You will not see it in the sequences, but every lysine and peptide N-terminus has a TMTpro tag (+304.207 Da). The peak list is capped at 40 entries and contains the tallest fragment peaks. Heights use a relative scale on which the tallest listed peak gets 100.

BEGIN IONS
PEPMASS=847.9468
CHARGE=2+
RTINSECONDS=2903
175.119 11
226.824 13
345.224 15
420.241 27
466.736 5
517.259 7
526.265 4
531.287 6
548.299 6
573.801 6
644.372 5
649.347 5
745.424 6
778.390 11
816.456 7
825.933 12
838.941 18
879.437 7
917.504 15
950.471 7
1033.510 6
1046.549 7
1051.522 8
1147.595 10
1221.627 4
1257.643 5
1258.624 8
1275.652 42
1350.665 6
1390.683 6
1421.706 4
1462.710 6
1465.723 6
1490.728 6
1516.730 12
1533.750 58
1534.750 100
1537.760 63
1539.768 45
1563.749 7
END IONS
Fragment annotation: 175.119 -> y1 +R | 345.224 -> y3 +AV | 531.287 -> y5 +GE | 644.372 -> y6 +L | 745.424 -> y7 +T | 816.456 -> y8 +A | 917.504 -> y9 +T | 1046.549 -> y10 +E | 1147.595 -> y11 +T | 1275.652 -> y12 +Q | 420.241 -> b1 +D | 548.299 -> b2 +Q | 649.347 -> b3 +T | 778.390 -> b4 +E | 879.437 -> b5 +T | 950.471 -> b6 +A | 1051.522 -> b7 +T | 1221.627 -> b9 +LG | 1350.665 -> b10 +E | 1421.706 -> b11 +A | 1257.643 -> y12-H2O | 1258.624 -> y12-NH3 | 1033.510 -> b7-H2O | 838.941 -> prec-H2O^2
ID: DQTETATLGEAVR, probability 99%
PTMs: only the fixed ones
Calculated mass: 1693.8807 Da
Mass error: -1.0 ppm
Share of listed intensity explained: 41%
Species: Bdellovibrio bacteriovorus
Precursor neutral mass: 1693.879 Da

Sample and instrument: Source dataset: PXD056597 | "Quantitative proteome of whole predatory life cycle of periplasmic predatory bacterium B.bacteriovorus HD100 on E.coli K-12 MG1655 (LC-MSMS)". Material from Bdellovibrio bacteriovorus HD100 was analysed. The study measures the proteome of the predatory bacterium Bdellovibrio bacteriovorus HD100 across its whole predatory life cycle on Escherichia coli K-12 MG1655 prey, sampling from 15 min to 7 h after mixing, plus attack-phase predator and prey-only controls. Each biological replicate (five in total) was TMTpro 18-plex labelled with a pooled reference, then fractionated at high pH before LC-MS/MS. The sample: strain: HD100 and K-12 MG1655; material: cell pellet; genotype: wild type; medium: Ca/HEPES buffer. For digestion, trypsin was used. The instrument in this experiment was Orbitrap Fusion Lumos.